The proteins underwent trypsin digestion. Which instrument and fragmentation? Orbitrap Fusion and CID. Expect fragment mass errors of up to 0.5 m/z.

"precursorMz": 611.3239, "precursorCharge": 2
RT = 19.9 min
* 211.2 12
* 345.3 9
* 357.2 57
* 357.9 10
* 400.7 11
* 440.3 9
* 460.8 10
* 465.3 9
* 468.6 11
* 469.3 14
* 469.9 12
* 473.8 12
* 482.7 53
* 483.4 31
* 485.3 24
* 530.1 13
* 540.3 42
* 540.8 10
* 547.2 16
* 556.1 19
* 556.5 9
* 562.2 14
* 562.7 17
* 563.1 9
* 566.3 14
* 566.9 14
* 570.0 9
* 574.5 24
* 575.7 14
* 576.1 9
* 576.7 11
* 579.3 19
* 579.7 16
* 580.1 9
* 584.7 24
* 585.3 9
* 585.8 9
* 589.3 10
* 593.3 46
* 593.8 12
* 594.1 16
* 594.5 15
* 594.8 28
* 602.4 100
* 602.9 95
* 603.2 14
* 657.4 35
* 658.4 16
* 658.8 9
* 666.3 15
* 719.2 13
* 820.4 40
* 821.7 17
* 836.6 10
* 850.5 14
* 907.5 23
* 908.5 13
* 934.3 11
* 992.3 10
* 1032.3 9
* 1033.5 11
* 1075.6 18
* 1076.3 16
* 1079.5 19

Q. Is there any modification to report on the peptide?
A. No, none to report.

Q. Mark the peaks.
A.
ion	m/z
y3+ +PIK	357.2
y4+ +K	485.3
y5+ +A	556.5
y6+ +T	657.4
y7+ +Y	820.4
y8+ +S	907.5
y9++ +G	482.7
y10+ +D	1079.5
y10++	540.3
b7+	666.3
b11+	1075.6
b6-H2O+	547.2
b8-H2O+	719.2
parent-H2O++	602.4
y6+ isotope	658.4
y8+ isotope	908.5

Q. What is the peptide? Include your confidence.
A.
* AADGSYTAKPIK (prob. 99%)

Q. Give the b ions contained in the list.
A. b7 and b11.